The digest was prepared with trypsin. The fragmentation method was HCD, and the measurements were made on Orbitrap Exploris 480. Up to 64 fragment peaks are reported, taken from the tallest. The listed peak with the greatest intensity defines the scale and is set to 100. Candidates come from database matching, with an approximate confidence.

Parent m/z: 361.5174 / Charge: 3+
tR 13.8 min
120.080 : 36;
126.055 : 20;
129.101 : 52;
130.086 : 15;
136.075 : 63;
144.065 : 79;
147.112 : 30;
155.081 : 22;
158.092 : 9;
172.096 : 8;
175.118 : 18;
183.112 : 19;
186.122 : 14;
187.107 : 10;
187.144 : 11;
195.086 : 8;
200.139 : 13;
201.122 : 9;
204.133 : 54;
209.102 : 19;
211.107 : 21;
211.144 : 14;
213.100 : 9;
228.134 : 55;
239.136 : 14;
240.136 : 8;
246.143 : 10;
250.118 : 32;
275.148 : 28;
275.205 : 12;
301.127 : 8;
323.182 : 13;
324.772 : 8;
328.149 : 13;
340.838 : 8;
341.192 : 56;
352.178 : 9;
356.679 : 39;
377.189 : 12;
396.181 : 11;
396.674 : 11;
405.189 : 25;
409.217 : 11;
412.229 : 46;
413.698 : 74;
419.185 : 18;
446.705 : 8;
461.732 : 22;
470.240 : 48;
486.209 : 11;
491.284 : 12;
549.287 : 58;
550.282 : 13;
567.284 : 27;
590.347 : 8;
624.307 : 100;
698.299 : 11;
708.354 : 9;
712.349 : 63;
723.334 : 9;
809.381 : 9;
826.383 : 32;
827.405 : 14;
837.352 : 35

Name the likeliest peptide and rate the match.
(+42.01)-TLNYHAHGK
Estimated probability: 0.99

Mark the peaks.
129.101 y1-18, 130.086 y1-17, 136.075 immonium Y, 144.065 b1, 147.112 y1, 186.122 y2-18, 187.107 y2-17, 195.086 internal HG, 200.139 internal LN-28, 204.133 y2, 209.102 internal HA, 228.134 internal LN, 239.136 b2-18, 275.148 y5^2, 301.127 internal YH, 323.182 y3-18, 341.192 y3, 356.679 y6^2, 405.189 y7-17^2, 412.229 y4, 413.698 y7^2, 461.732 y8-17^2, 470.240 y8^2, 486.209 internal NYHA, 549.287 y5, 712.349 y6, 826.383 y7

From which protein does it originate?
DreBriN 1/DreBriN-like (Where Drebrin is from Developmentally REgulated BRaIN protein) family homolog (dbn-1, Q9XUT0), residues 2 to 10.